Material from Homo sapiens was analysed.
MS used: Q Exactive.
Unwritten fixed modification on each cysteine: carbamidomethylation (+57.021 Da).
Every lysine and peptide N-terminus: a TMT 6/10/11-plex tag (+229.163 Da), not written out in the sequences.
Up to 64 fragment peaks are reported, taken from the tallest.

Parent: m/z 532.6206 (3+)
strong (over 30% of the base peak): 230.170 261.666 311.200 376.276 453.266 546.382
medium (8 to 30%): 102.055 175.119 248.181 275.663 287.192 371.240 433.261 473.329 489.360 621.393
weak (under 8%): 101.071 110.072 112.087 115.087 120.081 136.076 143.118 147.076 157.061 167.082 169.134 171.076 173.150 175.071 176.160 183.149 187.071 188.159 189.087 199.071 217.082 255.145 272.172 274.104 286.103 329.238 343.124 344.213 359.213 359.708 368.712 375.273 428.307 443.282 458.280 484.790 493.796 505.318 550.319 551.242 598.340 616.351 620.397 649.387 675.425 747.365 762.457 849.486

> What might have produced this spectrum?
1. GPS(ph)PVSSEGIK, probability 0.99

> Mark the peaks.
376.276,y(1)
489.360,y(2)
546.382,y(3)
675.425,y(4)
762.457,y(5)
849.486,y(6)
287.192,b(1)
551.242,b(3)
747.365,b(5)
453.266,b(3)-H3PO4
550.319,b(4)-H3PO4
649.387,b(5)-H3PO4
274.104,internal SEG
102.055,immonium E
230.170,whole tag

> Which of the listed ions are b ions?
b1, b3 and b5.